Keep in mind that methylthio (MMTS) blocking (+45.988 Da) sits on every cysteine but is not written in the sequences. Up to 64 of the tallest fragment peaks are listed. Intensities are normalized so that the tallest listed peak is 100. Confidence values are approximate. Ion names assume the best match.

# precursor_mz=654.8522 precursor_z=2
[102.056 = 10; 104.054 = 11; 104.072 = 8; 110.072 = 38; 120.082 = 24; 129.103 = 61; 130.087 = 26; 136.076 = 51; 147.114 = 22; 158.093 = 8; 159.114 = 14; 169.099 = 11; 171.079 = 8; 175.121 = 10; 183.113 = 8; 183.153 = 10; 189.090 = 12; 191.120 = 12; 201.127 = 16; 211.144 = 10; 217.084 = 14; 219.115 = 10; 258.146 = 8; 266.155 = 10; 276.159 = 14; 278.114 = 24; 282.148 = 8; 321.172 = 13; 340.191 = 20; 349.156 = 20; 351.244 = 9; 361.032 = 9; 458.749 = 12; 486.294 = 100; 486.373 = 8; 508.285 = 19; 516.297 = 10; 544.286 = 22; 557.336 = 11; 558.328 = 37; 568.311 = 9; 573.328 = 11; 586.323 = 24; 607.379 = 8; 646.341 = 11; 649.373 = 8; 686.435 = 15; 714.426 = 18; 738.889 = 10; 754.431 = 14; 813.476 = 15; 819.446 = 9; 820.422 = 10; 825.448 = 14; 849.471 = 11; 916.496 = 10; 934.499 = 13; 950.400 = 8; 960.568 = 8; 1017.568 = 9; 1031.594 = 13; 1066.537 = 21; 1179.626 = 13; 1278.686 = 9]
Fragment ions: 147.114 is y1, 586.323 is y5, 714.426 is y6, 813.476 is y7, 960.568 is y8, 1031.594 is y9, 516.297 is y9++, 573.328 is y10++, 278.114 is b2, 349.156 is b3, 820.422 is b7, 934.499 is b8, 129.103 is y1-H2O, 130.087 is y1-NH3, 568.311 is y5-H2O, 458.749 is b8-H2O++, 646.341 is parent-NH3++, 120.082 is imm(F), 136.076 is imm(Y)
Best candidate: YNAFVKPNLDK, near certain, 99%
Molecular formula: C61H93N15O17 | Precursor mass error: +1.9 ppm | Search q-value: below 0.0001 | Source protein: Outer spore wall assembly protein SHE10 (SHE10, P53075) | Location: 130-140 | Taxon: Saccharomyces cerevisiae

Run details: In terms of species, the sample is from Saccharomyces cerevisiae. Sample conditions: material: mitochondria; method: Orbitrap Exploris 480, DDA positive mode. Digestion was done with trypsin.